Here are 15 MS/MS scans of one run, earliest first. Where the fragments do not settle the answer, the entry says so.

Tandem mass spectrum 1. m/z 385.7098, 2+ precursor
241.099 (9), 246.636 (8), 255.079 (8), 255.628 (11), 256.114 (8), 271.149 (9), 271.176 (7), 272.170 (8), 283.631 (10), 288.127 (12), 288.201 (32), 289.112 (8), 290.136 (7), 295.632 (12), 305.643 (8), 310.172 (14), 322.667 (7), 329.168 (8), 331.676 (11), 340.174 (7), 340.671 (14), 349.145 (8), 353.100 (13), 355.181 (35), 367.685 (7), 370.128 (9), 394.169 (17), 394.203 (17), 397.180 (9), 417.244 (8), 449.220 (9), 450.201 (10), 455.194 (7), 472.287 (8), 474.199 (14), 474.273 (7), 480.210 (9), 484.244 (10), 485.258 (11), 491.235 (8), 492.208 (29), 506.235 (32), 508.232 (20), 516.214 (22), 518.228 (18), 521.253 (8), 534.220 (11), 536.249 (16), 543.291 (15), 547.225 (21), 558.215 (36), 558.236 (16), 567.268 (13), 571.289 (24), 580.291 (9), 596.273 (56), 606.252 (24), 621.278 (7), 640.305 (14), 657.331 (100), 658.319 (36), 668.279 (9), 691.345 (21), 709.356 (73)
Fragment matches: y2 288.201 | y3 417.244 | y4 474.273 | y5 543.291 | y6 657.331 | y6++ 329.168 | y2-NH3 271.176 | y6-NH3 640.305
Possible sequences:
#1 LNS[-18.0106]GELR | fairly high, 85%
#2 other | very low, 15%

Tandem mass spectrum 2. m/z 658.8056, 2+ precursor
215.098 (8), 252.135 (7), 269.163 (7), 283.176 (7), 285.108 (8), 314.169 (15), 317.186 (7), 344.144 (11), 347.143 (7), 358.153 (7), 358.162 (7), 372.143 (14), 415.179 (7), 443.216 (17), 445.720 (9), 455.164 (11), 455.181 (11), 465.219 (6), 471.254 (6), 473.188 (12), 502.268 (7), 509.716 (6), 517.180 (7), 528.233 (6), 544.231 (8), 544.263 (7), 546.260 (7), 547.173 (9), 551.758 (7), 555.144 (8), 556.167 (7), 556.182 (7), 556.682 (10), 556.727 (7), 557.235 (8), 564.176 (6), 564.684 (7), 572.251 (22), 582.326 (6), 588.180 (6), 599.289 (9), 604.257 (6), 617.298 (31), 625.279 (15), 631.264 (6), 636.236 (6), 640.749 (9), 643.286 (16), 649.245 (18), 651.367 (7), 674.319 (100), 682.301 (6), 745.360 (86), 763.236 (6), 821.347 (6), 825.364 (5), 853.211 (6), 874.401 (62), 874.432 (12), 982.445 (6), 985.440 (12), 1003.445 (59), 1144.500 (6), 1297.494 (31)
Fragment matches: y5 502.268 | y6 617.298 | y7 674.319 | y8 745.360 | y9 874.401 | y10 1003.445 | y11++ 551.758 | b3 314.169 | b4 443.216 | b5 572.251 | b6 643.286 | y10-H2O 985.440 | b6-H2O 625.279 | b7-H2O 682.301 | a5 544.263 | int DVE 344.144 | int VEE 358.162 | int DVEE 473.188
Possible sequences:
#1 VDVEEAGN[+0.9840]GQAAR | fairly high, 95%

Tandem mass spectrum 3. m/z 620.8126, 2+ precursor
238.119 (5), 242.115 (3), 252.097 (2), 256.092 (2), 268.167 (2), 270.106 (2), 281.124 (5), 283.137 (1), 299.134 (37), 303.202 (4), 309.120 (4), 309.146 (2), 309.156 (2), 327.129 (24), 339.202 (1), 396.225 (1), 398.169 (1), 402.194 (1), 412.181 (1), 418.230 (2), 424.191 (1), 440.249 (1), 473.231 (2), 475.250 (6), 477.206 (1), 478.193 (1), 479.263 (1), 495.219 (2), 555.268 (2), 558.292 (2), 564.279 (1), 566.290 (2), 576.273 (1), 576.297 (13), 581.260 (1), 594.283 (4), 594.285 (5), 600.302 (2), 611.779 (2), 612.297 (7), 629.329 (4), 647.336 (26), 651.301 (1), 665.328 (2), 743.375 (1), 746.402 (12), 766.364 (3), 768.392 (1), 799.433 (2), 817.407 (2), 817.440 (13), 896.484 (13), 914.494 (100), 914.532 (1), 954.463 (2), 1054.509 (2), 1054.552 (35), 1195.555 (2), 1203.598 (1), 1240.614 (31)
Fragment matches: y3 303.202 | y4 418.230 | y5 475.250 | y6 576.297 | y7 647.336 | y8 746.402 | y9 817.440 | y10 914.494 | y12 1054.552 | b3 256.092 | b4 327.129 | b6 495.219 | b7 594.285 | b8 665.328 | y6-H2O 558.292 | y7-H2O 629.329 | y9-H2O 799.433 | y10-H2O 896.484 | b4-H2O 309.120 | b6-H2O 477.206 | b7-H2O 576.273 | a4 299.134 | a7 566.290 | precursor-NH3++ 612.297 | precursor 1240.614 | int S[-18.0106]AP 238.119 | int ES[-18.0106]A-H2O 252.097 | int PAV 268.167 | int ES[-18.0106]A 270.106 | int S[-18.0106]APA 309.156 | int APAV 339.202 | int PAVAT 440.249
Possible sequences:
#1 GES[-18.0106]APAVATGDGVK | fairly high, 85%
#2 other | very low, 15%

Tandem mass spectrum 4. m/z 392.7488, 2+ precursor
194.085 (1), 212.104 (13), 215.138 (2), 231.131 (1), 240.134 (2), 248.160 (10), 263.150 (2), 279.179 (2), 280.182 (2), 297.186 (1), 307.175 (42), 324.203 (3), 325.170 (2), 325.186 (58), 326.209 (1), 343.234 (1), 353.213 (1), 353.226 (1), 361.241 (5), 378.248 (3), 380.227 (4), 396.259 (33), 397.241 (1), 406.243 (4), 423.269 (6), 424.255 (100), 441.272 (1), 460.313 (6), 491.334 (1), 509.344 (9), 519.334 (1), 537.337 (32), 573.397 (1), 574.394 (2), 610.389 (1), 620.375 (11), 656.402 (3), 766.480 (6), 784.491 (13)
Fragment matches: y2 248.160 | y3 361.241 | y4 460.313 | y5 573.397 | b2 212.104 | b3 325.186 | b4 424.255 | b5 537.337 | y2-NH3 231.131 | y3-H2O 343.234 | b3-H2O 307.175 | b4-H2O 406.243 | b5-H2O 519.334 | b6-H2O 620.375 | a4 396.259 | a5 509.344 | precursor 784.491 | int LT 215.138
Possible sequences:
#1 QT[-18.0106]LVLTK | fairly high, 90%

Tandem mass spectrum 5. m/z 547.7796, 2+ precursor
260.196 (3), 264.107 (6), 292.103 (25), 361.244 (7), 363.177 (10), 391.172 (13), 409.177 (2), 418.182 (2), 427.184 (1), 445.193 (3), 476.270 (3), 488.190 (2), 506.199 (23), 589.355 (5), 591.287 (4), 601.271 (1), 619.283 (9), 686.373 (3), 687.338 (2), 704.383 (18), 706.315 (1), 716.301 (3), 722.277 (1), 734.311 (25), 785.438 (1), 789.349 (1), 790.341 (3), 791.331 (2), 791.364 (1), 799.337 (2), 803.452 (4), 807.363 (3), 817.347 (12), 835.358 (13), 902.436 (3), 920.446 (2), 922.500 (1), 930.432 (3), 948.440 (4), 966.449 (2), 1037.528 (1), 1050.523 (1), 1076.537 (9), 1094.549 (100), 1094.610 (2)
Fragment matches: y2 260.196 | y3 361.244 | y4 476.270 | y5 589.355 | y6 704.383 | y7 803.452 | y9 1037.528 | b3 292.103 | b4 391.172 | b5 506.199 | b6 619.283 | b7 734.311 | b8 835.358 | b8++ 418.182 | b9 948.440 | y6-H2O 686.373 | y7-H2O 785.438 | y8-H2O 922.500 | b5-H2O 488.190 | b6-H2O 601.271 | b7-H2O 716.301 | b8-H2O 817.347 | b8-H2O++ 409.177 | b9-H2O 930.432 | a3 264.107 | a4 363.177 | a6 591.287 | a7 706.315 | a8 807.363 | a9 920.446 | precursor 1094.549 | int DLDT 445.193
Possible sequences:
#1 GD[-18.0106]HVDLDTLK | medium, 80%
#2 other | very low, 20%

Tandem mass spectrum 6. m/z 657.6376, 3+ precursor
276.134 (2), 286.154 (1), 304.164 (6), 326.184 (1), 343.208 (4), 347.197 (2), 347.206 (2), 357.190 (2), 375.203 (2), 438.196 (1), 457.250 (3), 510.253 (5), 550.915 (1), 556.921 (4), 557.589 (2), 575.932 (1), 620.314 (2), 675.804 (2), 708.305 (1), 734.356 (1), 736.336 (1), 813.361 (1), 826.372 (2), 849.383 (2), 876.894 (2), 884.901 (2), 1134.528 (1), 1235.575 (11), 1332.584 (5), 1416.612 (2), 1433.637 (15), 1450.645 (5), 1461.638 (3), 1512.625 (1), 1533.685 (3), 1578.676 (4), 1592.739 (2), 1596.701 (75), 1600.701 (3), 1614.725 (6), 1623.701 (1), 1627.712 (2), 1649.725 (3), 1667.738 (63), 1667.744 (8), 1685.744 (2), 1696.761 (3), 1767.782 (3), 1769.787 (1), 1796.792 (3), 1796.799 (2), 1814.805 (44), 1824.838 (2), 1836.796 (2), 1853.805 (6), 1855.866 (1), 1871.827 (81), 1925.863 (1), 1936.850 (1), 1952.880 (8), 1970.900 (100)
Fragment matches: y3 343.208 | y4 457.250 | y5 620.314 | y6 734.356 | y8++ 510.253 | y9 1134.528 | y10 1235.575 | y11++ 675.804 | y12 1433.637 | y13 1596.701 | y14 1667.738 | y15 1814.805 | y16 1871.827 | b3 304.164 | b4 375.203 | b7 736.336 | b16 1796.792 | y3-NH3 326.184 | y11-H2O 1332.584 | y12-NH3 1416.612 | y13-H2O 1578.676 | y14-H2O 1649.725 | y15-H2O 1796.799 | y16-H2O 1853.805 | b3-H2O 286.154 | b4-H2O 357.190 | a4 347.206 | precursor 1970.900 | int GFA 276.134
Possible sequences:
#1 VGFAYT[-18.0106]DTDRENYNPAR | medium, 80%
#2 VGFAYTD[-18.0106]TDRENYNPAR | very low, 5%
The fragments leave the site open.

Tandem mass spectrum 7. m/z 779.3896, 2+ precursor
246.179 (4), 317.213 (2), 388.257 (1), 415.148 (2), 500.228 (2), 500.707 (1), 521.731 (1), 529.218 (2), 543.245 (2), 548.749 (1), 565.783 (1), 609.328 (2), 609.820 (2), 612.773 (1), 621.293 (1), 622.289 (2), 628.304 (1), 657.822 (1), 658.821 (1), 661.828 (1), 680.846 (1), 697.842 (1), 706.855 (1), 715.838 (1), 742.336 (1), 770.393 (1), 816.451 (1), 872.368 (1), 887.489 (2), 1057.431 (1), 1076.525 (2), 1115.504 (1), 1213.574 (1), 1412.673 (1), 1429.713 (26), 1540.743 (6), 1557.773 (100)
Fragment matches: y2 246.179 | y3 317.213 | y4 388.257 | y8 816.451 | y9 887.489 | y12++ 609.328 | y14 1429.713 | b8 742.336 | b10++ 500.707 | b11 1057.431 | b11++ 529.218 | b13++ 621.293 | y13-H2O++ 657.822 | y14-NH3 1412.673 | y14-NH3++ 706.855 | b13-NH3++ 612.773 | precursor-H2O++ 770.393 | precursor 1557.773 | int PDDS 415.148
Possible sequences:
#1 GAPDDSKAEEGLAAVK | high, 99%

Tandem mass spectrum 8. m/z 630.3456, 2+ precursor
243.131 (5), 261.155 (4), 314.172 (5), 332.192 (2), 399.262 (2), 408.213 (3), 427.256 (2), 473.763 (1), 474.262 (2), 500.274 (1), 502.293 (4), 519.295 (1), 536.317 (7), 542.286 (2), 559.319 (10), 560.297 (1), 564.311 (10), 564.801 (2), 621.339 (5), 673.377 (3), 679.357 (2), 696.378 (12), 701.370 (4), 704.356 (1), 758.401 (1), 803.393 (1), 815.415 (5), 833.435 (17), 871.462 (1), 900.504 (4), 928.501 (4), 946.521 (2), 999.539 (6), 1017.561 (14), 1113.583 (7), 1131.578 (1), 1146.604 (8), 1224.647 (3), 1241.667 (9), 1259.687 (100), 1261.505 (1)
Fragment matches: y2 261.155 | y3 332.192 | y5 502.293 | y6 559.319 | y7 696.378 | y8 833.435 | y9 946.521 | y9++ 473.763 | y10 1017.561 | y11 1146.604 | b2 243.131 | b3 314.172 | b4 427.256 | b5 564.311 | b6 701.370 | b7 758.401 | b8 815.415 | b8++ 408.213 | b9 928.501 | b10 999.539 | b10++ 500.274 | b11 1113.583 | y6-NH3 542.286 | y7-NH3 679.357 | y11-H2O++ 564.801 | a4 399.262 | a5 536.317 | a6 673.377 | a9 900.504 | precursor-H2O++ 621.339 | precursor 1259.687
Possible sequences:
#1 IEALHHGGLANK | high, 99%

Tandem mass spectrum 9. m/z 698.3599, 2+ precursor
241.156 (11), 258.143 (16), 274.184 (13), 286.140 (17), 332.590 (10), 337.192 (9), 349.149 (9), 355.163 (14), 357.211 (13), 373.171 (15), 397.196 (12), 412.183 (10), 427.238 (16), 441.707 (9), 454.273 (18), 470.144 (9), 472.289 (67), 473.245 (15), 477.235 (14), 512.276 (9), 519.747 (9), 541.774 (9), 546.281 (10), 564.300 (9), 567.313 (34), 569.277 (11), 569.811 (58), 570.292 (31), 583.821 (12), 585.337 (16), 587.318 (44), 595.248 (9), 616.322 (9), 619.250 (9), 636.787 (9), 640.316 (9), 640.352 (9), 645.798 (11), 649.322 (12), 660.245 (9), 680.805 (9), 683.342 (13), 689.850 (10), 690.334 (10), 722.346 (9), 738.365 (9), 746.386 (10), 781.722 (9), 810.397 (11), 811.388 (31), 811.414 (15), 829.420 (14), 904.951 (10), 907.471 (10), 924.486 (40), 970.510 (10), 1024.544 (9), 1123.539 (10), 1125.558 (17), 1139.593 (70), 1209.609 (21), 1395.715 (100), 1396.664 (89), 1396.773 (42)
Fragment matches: y2 274.184 | y4 472.289 | y6 683.342 | y7 811.414 | y8 924.486 | y9++ 512.276 | y11 1209.609 | b3 258.143 | b4 373.171 | y4-H2O 454.273 | y7-H2O++ 397.196 | y8-NH3 907.471 | b4-H2O 355.163 | b6-H2O 567.313 | b8-NH3 810.397 | precursor-NH3++ 689.850 | precursor 1395.715 | int VAD 286.140
Possible sequences:
#1 SVADVLQND[-18.0106]PTVR | medium, 65%
#2 other | very low, 35%

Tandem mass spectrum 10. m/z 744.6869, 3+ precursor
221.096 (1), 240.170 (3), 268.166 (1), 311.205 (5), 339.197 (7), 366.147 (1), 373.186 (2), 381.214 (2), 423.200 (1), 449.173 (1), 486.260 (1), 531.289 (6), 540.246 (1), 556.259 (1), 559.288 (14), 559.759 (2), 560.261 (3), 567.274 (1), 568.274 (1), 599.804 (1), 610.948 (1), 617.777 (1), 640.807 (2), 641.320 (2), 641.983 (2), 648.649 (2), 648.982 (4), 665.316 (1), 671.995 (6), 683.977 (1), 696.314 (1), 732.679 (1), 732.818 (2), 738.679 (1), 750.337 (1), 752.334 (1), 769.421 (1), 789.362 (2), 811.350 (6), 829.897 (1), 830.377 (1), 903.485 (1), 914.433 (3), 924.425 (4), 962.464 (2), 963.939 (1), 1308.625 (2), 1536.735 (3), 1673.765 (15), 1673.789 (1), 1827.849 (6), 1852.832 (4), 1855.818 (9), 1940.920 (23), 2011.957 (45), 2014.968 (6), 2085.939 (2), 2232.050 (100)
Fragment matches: y3 381.214 | y5 567.274 | y6 696.314 | y7 811.350 | y8 924.425 | y10++ 559.759 | y15 1673.765 | y17 1827.849 | y17++ 914.433 | y18 1940.920 | y19 2011.957 | b2 221.096 | b6 559.288 | b8 769.421 | b13 1308.625 | b15 1536.735 | b20 2085.939 | y18-NH3++ 962.464 | a6 531.289 | precursor-H2O+++ 738.679 | precursor 2232.050 | int ALT[-18.0106] 268.166 | int DGHI 423.200 | int PLTED 556.259
Possible sequences:
#1 GYALT[-18.0106]APLTEDGHIDEGEYAK | fairly high, 85%
#2 other | very low, 15%

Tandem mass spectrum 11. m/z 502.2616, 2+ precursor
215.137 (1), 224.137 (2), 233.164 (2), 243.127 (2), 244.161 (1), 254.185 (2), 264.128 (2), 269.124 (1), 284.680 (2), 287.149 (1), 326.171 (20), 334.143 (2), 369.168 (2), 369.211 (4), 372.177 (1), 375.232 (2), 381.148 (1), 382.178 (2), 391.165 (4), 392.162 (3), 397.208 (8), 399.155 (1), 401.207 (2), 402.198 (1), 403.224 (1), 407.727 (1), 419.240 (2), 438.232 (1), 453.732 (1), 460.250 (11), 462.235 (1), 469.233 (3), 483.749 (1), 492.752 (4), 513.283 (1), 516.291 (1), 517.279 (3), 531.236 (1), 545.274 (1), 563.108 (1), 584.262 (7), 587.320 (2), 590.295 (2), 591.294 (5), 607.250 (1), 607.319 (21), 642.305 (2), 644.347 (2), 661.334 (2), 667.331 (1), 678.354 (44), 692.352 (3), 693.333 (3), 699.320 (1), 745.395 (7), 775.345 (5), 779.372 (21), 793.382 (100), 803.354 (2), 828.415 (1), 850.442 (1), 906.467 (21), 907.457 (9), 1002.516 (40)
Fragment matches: y4 460.250 | y5 607.319 | y6 678.354 | y7 793.382 | y8 906.467 | y8++ 453.732 | b3 326.171 | b4 397.208 | y5-NH3 590.295 | y6-NH3 661.334 | a4 369.211
Possible sequences:
#1 PLDAFGVER | high, 99%

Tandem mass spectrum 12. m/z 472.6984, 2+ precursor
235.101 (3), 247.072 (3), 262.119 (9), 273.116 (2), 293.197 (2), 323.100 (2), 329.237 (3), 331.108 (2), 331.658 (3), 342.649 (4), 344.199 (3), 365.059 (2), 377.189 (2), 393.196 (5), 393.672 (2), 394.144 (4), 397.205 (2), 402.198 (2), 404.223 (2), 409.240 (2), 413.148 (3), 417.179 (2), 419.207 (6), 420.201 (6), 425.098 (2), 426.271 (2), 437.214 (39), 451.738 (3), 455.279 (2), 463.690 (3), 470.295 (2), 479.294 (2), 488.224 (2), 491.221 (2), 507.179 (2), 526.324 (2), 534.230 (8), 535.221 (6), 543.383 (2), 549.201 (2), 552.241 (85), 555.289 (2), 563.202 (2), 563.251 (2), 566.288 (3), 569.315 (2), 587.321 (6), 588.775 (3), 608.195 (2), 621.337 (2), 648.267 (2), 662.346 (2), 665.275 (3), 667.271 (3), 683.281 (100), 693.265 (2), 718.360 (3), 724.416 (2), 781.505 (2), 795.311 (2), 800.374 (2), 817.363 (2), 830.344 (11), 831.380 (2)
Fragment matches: y3 437.214 | y4 552.241 | y5 683.281 | y6 830.344 | b3 262.119 | y2-NH3 273.116 | y3-H2O 419.207 | y4-H2O 534.230 | y5-H2O 665.275 | precursor-H2O++ 463.690 | int FMD 394.144
Possible sequences:
#1 GGFMDFDR | high, 98%

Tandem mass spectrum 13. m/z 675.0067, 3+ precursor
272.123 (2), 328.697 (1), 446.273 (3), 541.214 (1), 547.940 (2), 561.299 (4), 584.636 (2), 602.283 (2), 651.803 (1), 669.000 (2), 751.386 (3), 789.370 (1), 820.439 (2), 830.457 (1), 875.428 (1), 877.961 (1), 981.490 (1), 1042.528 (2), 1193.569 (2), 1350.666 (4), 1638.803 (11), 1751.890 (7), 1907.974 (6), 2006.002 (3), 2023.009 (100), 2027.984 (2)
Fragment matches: y4 446.273 | y5 561.299 | y8 981.490 | y10 1193.569 | y13++ 751.386 | y14 1638.803 | y15 1751.890 | y15+++ 584.636 | y17 1907.974 | b3 272.123 | b8 830.457 | b10 1042.528 | b14++ 789.370 | precursor-H2O+++ 669.000 | precursor 2023.009
Possible sequences:
#1 DGVLHT[-18.0106]PKPDC[+57.0215]FLDGITR | low, 40%
#2 other | low, 60%

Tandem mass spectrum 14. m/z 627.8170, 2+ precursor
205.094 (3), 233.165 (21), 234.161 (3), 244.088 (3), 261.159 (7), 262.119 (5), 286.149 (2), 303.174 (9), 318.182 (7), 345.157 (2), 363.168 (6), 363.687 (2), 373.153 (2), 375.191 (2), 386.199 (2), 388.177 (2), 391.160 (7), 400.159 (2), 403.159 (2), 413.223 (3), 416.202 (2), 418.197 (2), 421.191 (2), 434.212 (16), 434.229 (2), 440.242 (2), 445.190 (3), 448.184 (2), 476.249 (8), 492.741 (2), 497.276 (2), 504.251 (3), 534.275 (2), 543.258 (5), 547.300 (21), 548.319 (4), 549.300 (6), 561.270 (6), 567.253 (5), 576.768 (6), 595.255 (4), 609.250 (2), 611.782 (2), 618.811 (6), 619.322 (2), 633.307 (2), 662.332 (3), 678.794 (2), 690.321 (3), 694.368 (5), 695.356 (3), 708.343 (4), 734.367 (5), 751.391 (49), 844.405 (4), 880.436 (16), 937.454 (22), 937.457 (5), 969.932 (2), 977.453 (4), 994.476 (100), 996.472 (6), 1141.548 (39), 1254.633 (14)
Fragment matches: y2 303.174 | y3 434.212 | y4 547.300 | y5 694.368 | y6 751.391 | y7 880.436 | y8 937.457 | y9 994.476 | y10 1141.548 | b2 261.159 | b3 318.182 | b5 504.251 | b6 561.270 | b7 708.343 | y2-NH3 286.149 | y6-NH3 734.367 | y9-NH3 977.453 | b6-H2O 543.258 | b7-H2O 690.321 | a2 233.165 | a5 476.249 | precursor-H2O++ 618.811 | precursor 1254.633 | int FGG 262.119 | int FGGE 391.160
Possible sequences:
#1 LFGGEGFIMQR | high, 99%

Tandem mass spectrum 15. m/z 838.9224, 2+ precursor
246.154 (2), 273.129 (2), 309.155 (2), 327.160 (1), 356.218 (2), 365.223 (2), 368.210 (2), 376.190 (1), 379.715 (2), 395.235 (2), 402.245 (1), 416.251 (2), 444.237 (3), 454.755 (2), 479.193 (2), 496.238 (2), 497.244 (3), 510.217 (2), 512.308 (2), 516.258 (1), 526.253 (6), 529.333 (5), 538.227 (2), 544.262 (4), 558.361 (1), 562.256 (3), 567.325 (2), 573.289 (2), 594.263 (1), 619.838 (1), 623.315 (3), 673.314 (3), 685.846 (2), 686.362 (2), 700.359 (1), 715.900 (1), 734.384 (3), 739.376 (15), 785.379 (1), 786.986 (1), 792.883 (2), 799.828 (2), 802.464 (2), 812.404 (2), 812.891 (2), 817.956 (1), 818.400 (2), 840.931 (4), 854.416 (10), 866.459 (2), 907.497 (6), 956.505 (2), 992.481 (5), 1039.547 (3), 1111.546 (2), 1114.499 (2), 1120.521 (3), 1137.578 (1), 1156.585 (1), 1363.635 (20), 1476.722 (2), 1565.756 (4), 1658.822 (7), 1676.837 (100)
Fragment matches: y2 246.154 | y7 854.416 | y8++ 496.238 | y9 1120.521 | y12 1363.635 | y13 1476.722 | b7 686.362 | y12-H2O++ 673.314 | b11-H2O 1137.578 | precursor 1676.837
Possible sequences:
#1 SLLSGVEHANFFEAR | medium, 70%
#2 other | very low, 30%

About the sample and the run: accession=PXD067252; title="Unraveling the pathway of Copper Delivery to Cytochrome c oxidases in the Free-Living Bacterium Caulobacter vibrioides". The specimen is from Caulobacter vibrioides NA1000. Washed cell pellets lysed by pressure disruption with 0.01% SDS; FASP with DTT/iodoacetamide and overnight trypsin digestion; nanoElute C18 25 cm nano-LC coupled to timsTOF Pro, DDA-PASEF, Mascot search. Sample details: strain: NA1000; material: whole cells. The enzyme used for digestion was trypsin. These spectra were measured on timsTOF Pro.